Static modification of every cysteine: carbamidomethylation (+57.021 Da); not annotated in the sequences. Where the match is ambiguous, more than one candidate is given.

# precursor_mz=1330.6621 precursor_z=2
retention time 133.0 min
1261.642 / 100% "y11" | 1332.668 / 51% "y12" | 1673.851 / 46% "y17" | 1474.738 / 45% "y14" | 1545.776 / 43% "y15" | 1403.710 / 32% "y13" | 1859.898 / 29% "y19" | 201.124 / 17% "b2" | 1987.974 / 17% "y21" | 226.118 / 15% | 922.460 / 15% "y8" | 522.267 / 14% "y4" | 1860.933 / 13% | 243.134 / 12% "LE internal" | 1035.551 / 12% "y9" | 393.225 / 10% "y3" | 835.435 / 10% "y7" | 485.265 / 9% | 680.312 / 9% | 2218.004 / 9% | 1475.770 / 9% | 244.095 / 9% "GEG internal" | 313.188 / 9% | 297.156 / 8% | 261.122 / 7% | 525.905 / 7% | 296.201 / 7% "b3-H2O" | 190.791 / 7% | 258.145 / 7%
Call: LSLETEGAGEGAAAAAPELSALEEAFR [very strong, 99%]
Matched intensity: 81% | Bonds covered: 14 of 26 | From protein: Tubulin polymerization promoting protein (TPPP, A0ABI7VPM0) | Protein's organism: Felis catus | Neutral mass: 2659.310 Da | Order not fixed by the main ion series: L1-S2, L3-E6, G7-A8, G9-E10, G11-A12, P17-E18, A21-E23, A25-R27

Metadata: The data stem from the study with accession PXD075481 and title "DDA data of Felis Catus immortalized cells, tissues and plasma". Organism: Felis catus. Experimental condition: material: brain tissue; health: healthy. Protease for the digest: trypsin. The spectra come from Q Exactive HF, and fragmentation was by HCD.